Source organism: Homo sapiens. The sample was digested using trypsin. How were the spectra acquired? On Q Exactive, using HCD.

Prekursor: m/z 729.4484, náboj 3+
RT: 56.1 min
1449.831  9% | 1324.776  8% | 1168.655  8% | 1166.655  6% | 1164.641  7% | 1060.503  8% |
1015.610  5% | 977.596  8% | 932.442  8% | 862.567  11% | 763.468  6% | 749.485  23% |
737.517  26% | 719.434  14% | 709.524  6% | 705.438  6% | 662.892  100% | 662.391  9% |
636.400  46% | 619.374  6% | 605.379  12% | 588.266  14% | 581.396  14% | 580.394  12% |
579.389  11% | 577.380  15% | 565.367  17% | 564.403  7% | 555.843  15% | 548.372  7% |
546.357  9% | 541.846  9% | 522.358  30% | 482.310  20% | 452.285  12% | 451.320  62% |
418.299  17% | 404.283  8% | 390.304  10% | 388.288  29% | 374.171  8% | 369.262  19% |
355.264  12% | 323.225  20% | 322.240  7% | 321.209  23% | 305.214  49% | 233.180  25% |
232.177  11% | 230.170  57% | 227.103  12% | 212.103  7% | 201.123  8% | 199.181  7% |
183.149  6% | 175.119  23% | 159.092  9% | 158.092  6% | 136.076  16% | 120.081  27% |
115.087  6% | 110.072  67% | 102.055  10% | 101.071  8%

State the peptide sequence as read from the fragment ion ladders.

The 3+ precursor at m/z 729.4484 corresponds to a neutral mass of 2185.323 Da.

With water plus a proton (19.018) as the starting point, the y ladder from the C-terminus reads:
y1 451.320: +432.302 = K(+304.21)
y2 522.358: +71.038 = A
y3 636.400: +114.042 = N
y4 749.485: +113.085 = L/I
y5 862.567: +113.082 = L/I
y6 977.596: +115.029 = D
y? 1449.831: +472.235 = unidentified residues
How far from the last y ion to MH+? 736.50 = K(+304.21) with the terminal +304.21

b ions, from the N-terminus, starting at a proton (1.007):
b1 737.517: +736.510 = K(+304.21) with the terminal +304.21
b? 1324.776: +587.259 = unidentified residues

What the steps support is (tmtpro)-K(tmtpro)[472.235]DLLNAK(tmtpro); they leave the rest open. Leu and Ile weigh the same, so both are written L.

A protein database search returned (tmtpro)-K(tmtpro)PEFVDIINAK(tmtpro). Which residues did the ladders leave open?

472.235: PEFV, 472.232 by calculation
The peptide's calculated mass is 2185.329 Da.

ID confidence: 99%
Peak assignments: 451.320 [y1], 522.358 [y2], 636.400 [y3], 749.485 [y4], 862.567 [y5], 977.596 [y6], 1449.831 [y10], 737.517 [b1], 369.262 [b1++], 482.310 [b3++], 555.843 [b4++], 605.379 [b5++], 1324.776 [b6], 662.892 [b6++], 719.434 [b7++], 619.374 [y3-NH3], 709.524 [a1], 227.103 [internal PE], 374.171 [internal PEF], 588.266 [internal PEFVD], 102.055 [imm. E], 120.081 [imm. F], 305.214 [whole tag]